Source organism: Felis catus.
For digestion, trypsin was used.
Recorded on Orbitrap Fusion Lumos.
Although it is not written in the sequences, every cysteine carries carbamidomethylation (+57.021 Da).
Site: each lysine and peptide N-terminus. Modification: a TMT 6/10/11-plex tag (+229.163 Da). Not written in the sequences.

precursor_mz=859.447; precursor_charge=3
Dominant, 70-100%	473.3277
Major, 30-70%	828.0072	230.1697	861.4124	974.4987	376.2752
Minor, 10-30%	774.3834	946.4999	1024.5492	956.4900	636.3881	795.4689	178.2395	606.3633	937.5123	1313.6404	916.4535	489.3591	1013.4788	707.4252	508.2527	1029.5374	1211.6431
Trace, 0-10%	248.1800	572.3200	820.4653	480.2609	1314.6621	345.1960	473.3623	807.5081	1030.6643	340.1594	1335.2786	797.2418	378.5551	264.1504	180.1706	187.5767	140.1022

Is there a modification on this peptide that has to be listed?
Nope.

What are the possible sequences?
1. LNDSDSIPGGAGPAASTEAYPK (99%)

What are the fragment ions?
{"473.33": "y(2)", "230.17": "intact tag", "861.41": "b(6)", "974.50": "b(7)", "376.28": "y(1)", "774.38": "b(5)", "946.50": "a(7)", "1024.55": "y(7)", "956.49": "b(7)-H2O", "636.39": "y(3)", "937.51": "y(6)", "1313.64": "b(12)", "707.43": "y(4)", "572.32": "b(3)", "340.16": "internal PGGAG"}

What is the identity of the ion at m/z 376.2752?
m/z 376.2752 corresponds to y(1), i.e. the last residue (K), charge 1+.

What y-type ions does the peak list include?
y1, y2, y3, y4, y6 and y7.

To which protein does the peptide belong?
Synaptosomal-associated protein 29 (SNAP29, A0ABI8ADG3), residues 170 to 191.